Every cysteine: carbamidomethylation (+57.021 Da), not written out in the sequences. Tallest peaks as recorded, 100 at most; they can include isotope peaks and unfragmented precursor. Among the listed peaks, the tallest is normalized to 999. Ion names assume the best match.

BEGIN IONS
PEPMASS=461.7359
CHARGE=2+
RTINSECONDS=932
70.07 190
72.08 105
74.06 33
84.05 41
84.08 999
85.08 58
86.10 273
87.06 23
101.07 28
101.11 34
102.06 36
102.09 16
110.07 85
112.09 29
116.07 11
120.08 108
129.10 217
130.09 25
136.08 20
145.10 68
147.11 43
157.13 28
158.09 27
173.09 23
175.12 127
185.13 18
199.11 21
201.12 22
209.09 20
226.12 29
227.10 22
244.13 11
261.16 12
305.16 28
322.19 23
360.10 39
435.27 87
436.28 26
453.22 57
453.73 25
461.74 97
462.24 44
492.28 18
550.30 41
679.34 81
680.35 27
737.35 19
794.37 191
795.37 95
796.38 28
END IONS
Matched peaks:
| m/z | ion |
|---|---|
| 84.05 | immonium E-H2O |
| 84.08 | immonium K-NH3 |
| 85.08 | immonium K-NH3 iso1 |
| 86.10 | immonium L/I |
| 101.11 | a1 |
| 102.06 | immonium E |
| 112.09 | immonium R-NH3 |
| 120.08 | immonium F |
| 158.09 | y1-NH3 |
| 175.12 | y1 |
| 226.12 | b2-H2O |
| 227.10 | b2-NH3 |
| 244.13 | b2 |
| 305.16 | y2-NH3 |
| 322.19 | y2 |
| 360.10 | int(DED) |
| 435.27 | y3 |
| 436.28 | y3 iso1 |
| 453.22 | prec-NH3^2+ |
| 453.73 | prec-NH3^2+ iso1 |
| 461.74 | prec^2+ |
| 462.24 | prec^2+ iso1 |
| 550.30 | y4 |
| 679.34 | y5 |
| 680.35 | y5 iso1 |
| 794.37 | y6 |
| 795.37 | y6 iso1 |
| 796.38 | y6 iso2 |
Peptide call: KDEDLFR, 99%
Error: +1.8 ppm | Explained intensity: 72% | Neutral mass: 921.457 Da | Order not shown by the fragments: none

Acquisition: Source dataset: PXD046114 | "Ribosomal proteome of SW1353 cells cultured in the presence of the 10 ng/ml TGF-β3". Sample source (organism): Homo sapiens. Cycloheximide-stalled cytoplasmic extracts; ribosomes pelleted through sucrose cushion; RapiGest, DTT/iodoacetamide, trypsin/Lys-C digestion; 500 ng on nano-LC (30 min gradient) with Q Exactive HF, data-dependent label-free quantification. The sample: strain: SW1353; material: isolated ribosomes (cytoplasmic fraction); treatment: control (medium refresh); time: 3 days; medium: DMEM high glucose with 10% fetal calf serum; extract: sucrose cushion ribosome pellet. The enzyme used for digestion was trypsin. Tandem mass spectra were obtained on Q Exactive HF.